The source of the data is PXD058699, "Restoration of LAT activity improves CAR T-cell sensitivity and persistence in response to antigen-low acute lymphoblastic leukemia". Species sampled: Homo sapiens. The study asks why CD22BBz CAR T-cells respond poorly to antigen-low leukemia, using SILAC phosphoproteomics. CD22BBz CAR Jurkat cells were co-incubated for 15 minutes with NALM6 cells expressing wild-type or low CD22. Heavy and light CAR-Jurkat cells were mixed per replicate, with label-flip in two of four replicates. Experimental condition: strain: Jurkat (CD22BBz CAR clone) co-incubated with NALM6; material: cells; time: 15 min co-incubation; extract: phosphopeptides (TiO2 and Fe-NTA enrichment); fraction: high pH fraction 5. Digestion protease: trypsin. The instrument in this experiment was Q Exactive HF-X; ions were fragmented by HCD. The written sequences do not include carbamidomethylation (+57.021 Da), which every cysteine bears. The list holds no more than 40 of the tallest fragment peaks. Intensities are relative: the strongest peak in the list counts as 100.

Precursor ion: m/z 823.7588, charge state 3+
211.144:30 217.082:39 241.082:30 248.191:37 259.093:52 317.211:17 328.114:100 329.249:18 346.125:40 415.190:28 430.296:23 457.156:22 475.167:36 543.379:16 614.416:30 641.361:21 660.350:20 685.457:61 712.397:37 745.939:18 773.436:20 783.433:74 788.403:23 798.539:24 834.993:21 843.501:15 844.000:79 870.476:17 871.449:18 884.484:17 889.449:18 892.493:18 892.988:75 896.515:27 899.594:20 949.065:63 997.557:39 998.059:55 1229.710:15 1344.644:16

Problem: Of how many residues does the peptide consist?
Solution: The peptide is 22 residues long.

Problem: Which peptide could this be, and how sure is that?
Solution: DTEEPLPVK(+4.03)ESDQTLAALLS(+79.97)PK(+4.03) (confidence 0.99)

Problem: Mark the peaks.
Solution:
211.144: int. PL
217.082: b2
241.082: int. EE-H2O
248.191: y2
259.093: int. EE
317.211: y3-H3PO4
328.114: b3-H2O
329.249: int. PVK(+4.03)
346.125: b3
415.190: y3
430.296: y4-H3PO4
457.156: b4-H2O
475.167: b4
543.379: y5-H3PO4
614.416: y6-H3PO4
641.361: y5
660.350: int. PVK(+4.03)ESD
685.457: y7-H3PO4
712.397: y6
745.939: y14-H3PO4++
783.433: y7
798.539: y8-H3PO4
844.000: y16-H3PO4++
884.484: y16-NH3++
892.988: y16++
896.515: y8
899.594: y9-H3PO4
949.065: y18-H3PO4++
997.557: y9
998.059: y18++
1229.710: y12-H3PO4
1344.644: b12